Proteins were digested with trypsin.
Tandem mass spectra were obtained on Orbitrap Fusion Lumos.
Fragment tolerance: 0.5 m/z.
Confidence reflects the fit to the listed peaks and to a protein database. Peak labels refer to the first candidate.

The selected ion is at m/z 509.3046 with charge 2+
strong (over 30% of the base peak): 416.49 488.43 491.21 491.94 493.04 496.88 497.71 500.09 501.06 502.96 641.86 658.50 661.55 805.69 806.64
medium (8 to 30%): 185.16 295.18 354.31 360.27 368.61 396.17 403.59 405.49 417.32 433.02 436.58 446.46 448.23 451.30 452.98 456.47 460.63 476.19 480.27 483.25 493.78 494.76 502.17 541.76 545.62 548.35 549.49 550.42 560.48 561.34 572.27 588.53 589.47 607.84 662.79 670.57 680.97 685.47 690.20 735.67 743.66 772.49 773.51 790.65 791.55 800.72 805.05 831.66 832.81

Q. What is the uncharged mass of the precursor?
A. The expression (m/z − 1.00728) × 2 evaluates to 1016.595 Da.

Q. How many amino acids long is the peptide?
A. A total of 9 residues.

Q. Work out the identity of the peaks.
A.
446.46 y4
545.62 y5
658.50 y6
805.69 y7
403.59 y7++
452.98 y8++
360.27 b3
685.47 b6
800.72 b7
185.16 a2
500.09 p-H2O++
806.64 y7 isotope

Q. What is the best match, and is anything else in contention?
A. LVM(+15.99)LVLDAK
Certainty: very high, 99%